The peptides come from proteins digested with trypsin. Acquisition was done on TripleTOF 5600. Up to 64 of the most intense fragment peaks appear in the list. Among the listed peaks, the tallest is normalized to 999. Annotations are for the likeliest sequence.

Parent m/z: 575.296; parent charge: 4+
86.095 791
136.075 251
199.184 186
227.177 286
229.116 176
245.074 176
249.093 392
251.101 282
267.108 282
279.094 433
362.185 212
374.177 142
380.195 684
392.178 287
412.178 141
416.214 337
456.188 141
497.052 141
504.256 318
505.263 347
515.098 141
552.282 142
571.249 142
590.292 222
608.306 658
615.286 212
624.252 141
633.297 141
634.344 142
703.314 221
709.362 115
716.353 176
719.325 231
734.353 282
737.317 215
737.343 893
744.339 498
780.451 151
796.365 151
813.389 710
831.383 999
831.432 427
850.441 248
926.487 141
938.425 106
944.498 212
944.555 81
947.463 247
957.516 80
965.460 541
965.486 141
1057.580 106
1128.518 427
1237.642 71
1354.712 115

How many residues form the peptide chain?
Number of residues: 19.

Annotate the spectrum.
ion	m/z
y4	504.256
y5	633.297
y6	734.353
y7	831.383
y8	944.498
y9	1057.580
b2	267.108
b3	380.195
b5	608.306
b6	737.343
b7	850.441
b8	965.460
b9	1128.518
b11	1354.712
b16 2+	926.487
y5-H2O	615.286
y7-H2O	813.389
y12-NH3 2+	716.353
b3-H2O	362.185
b5-H2O	590.292
b6-H2O	719.325
b8-H2O	947.463
LI internal	227.177
PTEGW internal	571.249
Imm-L/I	86.095
Imm-Y	136.075

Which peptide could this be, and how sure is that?
1. EHLIDELDYILLPTEGWNK	very high

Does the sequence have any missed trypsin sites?
It has none.

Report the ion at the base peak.
At m/z 831.383: y7, corresponding to the last 7 residues (PTEGWNK), charge 1+.

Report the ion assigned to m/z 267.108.
The signal at m/z 267.108 is annotated b2: the first 2 residues (EH), charge 1+.